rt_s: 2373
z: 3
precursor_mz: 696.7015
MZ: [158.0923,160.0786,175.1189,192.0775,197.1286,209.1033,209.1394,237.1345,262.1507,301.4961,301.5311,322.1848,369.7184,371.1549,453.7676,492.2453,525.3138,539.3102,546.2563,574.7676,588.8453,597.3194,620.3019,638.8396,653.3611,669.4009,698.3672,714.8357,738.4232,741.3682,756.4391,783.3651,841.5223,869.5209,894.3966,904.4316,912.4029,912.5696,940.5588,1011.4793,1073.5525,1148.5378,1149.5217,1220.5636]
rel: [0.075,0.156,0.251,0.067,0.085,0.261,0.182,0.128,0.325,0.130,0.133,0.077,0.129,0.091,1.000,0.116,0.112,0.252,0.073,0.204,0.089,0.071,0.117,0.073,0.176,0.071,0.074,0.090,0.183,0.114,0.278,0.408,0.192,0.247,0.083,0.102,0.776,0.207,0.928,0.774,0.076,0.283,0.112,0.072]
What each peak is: y1 +R at 175.1189, y2 +S at 262.1507, y4 +TE at 492.2453, y5 +Q at 620.3019, y6 +Y at 783.3651, y7 +E at 912.4029, y8 +V at 1011.4793, y9 +H at 1148.5378, y9 2+ at 574.7676, b6 at 669.4009, b7 +S at 756.4391, b8 +I at 869.5209, b9 +A at 940.5588, b10 2+ +H at 539.3102, b11 2+ +V at 588.8453, b12 2+ +E at 653.3611, y1-NH3 at 158.0923, y7-H2O at 894.3966, b7-H2O at 738.4232, b7-H2O 2+ at 369.7184, a8 at 841.5223, int(AH) at 209.1033, int(HV-CO) at 209.1394, int(HV) at 237.1345, int(IAH) at 322.1848
Peptide candidates: {"QRGITISIAHVEYQTESR": "99%"}
Calculated mass: 2087.0760 Da
Error: +3.2 ppm
Intensity explained: 70%
Bonds covered: 11 of 17
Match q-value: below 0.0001
Taxon: Streptomyces peucetius
Observed mass: 2087.083 Da
Residues the ladder does not order: Q1-I6, T15-E16

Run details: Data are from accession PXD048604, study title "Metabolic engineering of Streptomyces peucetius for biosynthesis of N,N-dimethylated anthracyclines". The sample was sourced from Streptomyces peucetius subsp. caesius. The protease used was trypsin. Acquisition: HCD on Q Exactive HF.